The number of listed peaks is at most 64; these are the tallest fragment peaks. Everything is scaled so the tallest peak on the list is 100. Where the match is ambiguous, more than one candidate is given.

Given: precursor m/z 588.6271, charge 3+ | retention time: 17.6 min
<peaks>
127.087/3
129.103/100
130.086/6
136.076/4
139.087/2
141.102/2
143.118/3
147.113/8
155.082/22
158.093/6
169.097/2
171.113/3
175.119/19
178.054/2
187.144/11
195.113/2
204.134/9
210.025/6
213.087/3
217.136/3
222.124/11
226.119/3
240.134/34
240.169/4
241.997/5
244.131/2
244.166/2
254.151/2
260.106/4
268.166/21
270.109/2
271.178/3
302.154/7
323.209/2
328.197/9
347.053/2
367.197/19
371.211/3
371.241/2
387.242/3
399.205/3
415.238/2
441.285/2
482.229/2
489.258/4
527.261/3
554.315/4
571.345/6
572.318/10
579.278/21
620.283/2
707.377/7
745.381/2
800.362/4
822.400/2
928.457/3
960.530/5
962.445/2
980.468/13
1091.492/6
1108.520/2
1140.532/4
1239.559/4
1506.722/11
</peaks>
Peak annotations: 147.113 (y1 +K) | 204.134 (y2 +G) | 367.197 (y3 +Y) | 482.229 (y4 +D) | 579.278 (y5 +P) | 707.377 (y6 +K) | 822.400 (y7 +D) | 980.468 (y9 +GT) | 1108.520 (y10 +Q) | 1239.559 (y11 +M) | 620.283 (y11++) | 1506.722 (y14 +PGI) | 129.103 (y1-H2O) | 130.086 (y1-NH3) | 962.445 (y9-H2O) | 1091.492 (y10-NH3) | 240.134 (b2-H2O) | 169.097 (b3-H2O++) | 254.151 (b5-H2O++) | 268.166 (int. PGI) | 302.154 (int. GIM) | 399.205 (int. PGIM) | 527.261 (int. PGIMQ) | 136.076 (imm. Y)
Call: EKPGIMQGTDKPDYGK, 99%
PTMs: none
Theoretical neutral mass: 1762.8560 Da
Error: +2.0 ppm
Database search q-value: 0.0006
Neutral mass: 1762.859 Da
Stretches of unproven order: E1-K2, P3-I5, G8-T9

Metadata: The enzyme used for digestion was trypsin. Instrument for these spectra: Q Exactive.